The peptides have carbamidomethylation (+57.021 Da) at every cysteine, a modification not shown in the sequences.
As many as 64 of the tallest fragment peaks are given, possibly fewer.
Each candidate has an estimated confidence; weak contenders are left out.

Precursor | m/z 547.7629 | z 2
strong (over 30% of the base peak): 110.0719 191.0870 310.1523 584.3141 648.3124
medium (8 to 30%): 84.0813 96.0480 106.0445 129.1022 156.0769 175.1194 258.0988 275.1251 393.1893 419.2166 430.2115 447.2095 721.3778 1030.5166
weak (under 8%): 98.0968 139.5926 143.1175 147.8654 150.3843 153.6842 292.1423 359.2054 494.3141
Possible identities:
#1 TAHHPM[+15.9949]GTAR [0.90]
Chemical formula: C44H71N17O14S
Monoisotopic mass: 1093.5087 Da
Mass error: +2.3 ppm
Explained intensity: 60%
Bonds covered: 3 of 9
Order not fixed by the main ion series: T1-H3, P5-A9
Assignments:
mz,ion
110.0719,immonium H
584.3141,y6-CH4SO
648.3124,y6
310.1523,b3
721.3778,y7-CH4SO
175.1194,y1
393.1893,y7^2
447.2095,b4
419.2166,a4
292.1423,b3-H2O

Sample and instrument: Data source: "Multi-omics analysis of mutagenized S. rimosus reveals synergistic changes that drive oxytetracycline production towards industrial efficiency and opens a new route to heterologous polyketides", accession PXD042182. Sampled organism(s): Streptomyces rimosus subsp. rimosus. Sample conditions: material: cells. For digestion, trypsin was used. The mass spectrometer was Q Exactive HF. Peaks come from MaxQuant's processed lists, in which most multiply charged fragments are given as 1+.